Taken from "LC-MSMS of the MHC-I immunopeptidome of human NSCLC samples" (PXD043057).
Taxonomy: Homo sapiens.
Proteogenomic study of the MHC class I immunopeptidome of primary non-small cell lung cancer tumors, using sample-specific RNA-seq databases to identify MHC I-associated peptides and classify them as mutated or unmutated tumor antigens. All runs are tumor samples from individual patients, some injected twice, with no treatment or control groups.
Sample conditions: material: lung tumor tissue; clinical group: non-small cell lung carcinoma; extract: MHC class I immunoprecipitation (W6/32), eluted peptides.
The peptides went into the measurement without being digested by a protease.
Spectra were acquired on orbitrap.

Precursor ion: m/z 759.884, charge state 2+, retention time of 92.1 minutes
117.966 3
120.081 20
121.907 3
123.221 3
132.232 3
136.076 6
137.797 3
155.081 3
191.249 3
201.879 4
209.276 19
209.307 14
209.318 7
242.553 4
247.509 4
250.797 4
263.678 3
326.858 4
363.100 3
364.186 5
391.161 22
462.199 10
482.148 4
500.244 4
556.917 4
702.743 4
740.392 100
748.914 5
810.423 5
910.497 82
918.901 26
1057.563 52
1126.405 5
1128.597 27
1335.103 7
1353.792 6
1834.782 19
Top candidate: FDQAFGLPRLPEE (confidence 0.90)
Chemical formula: C70H103N17O21; Calculated mass: 1517.7514 Da; Explained intensity: 62%; Backbone bonds with an ion: 4 of 12; Protein: Heat shock protein beta-1 (HSPB1, P04792); Position in protein: 29-41; Organism: Homo sapiens; Neutral mass: 1517.753 Da; Order taken from the database: F1-Q3, G6-L7, P8-E13
Ion assignments: 120.081 F immonium, 391.161 b3, 462.199 b4, 740.392 y6, 910.497 y8, 1057.563 y9, 1128.597 y10